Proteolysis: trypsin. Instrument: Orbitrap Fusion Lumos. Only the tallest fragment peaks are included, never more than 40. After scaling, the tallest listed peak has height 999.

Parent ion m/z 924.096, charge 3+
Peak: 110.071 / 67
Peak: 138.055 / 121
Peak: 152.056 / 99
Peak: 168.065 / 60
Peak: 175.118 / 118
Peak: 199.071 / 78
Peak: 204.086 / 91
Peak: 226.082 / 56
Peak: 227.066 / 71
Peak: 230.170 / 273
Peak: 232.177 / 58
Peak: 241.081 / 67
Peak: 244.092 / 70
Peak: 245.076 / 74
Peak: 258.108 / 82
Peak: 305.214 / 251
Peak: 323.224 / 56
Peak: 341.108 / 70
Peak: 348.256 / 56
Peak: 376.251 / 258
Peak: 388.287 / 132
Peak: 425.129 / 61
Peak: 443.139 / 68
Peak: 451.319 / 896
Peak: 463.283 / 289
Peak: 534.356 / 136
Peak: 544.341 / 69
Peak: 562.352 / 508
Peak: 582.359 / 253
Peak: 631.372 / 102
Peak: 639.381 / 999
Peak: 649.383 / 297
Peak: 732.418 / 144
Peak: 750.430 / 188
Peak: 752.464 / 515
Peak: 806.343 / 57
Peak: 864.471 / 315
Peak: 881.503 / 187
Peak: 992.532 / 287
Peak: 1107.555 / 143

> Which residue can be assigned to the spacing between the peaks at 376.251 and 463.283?
It works out to 87.032, which fits serine (S) (residue mass 87.032).

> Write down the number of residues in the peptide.
19 residues long.

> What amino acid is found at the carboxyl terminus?
Residue: lysine (K).

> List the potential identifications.
[TMTpro]-ASVSTNQDT[Phospho]DENDQELGMK[TMTpro], 99%

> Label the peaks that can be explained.
639.381 is y3+, 451.319 is y1+, 752.464 is y4+, 562.352 is b3+, 864.471 is b6+, 649.383 is b4+, 463.283 is b2+, 992.532 is b7+, 376.251 is b1+, 582.359 is y2+, 305.214 is cleaved tag, 750.430 is b5+, 881.503 is y5+, 732.418 is b5-H2O+, 1107.555 is b8+, 534.356 is a3+, 631.372 is b4-H2O+, 258.108 is int QE, 245.076 is int DE, 227.066 is int DE-H2O, 244.092 is int QD, 544.341 is b3-H2O+, 348.256 is a1+

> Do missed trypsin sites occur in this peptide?
No missed sites.